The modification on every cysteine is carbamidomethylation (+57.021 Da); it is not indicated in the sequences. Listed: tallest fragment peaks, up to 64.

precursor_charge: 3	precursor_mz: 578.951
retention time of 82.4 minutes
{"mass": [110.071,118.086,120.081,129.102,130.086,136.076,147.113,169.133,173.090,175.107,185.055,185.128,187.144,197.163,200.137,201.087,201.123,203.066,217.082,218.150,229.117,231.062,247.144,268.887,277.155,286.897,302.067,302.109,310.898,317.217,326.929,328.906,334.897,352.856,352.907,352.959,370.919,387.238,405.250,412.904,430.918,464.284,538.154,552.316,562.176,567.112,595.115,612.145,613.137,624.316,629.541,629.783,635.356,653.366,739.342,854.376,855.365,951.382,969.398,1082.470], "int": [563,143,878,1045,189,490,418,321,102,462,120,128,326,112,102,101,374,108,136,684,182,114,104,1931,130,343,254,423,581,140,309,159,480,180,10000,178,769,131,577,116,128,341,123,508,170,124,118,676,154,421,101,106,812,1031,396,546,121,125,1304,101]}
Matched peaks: 147.113 [y1] | 218.150 [y2] | 317.217 [y3] | 464.284 [y4] | 624.316 [y5] | 739.342 [y6] | 854.376 [y7] | 969.398 [y8] | 1082.470 [y9] | 405.250 [b3] | 552.316 [b4] | 653.366 [b5] | 129.102 [y1-H2O] | 130.086 [y1-NH3] | 200.137 [y2-H2O] | 201.123 [y2-NH3] | 951.382 [y8-H2O] | 387.238 [b3-H2O] | 635.356 [b5-H2O] | 120.081 [F immonium] | 136.076 [Y immonium]
Top candidate: KYIFTIDDDCFVAK
How sure: near certain
Elemental formula: C80H119N17O24S
Intensity explained: 34%
Bond coverage: 11 of 13
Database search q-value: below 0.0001
Measured neutral mass: 1733.831 Da

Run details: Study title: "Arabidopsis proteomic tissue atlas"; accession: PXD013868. Sampled organism(s): Arabidopsis thaliana. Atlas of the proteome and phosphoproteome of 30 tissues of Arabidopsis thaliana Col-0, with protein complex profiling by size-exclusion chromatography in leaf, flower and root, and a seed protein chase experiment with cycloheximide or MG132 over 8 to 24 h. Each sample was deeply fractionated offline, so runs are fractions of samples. Conditions of this sample: strain: Columbia-0; genotype: wild type. Enzyme used for proteolysis: trypsin. Acquisition details: instrument Q Exactive HF, fragmentation HCD.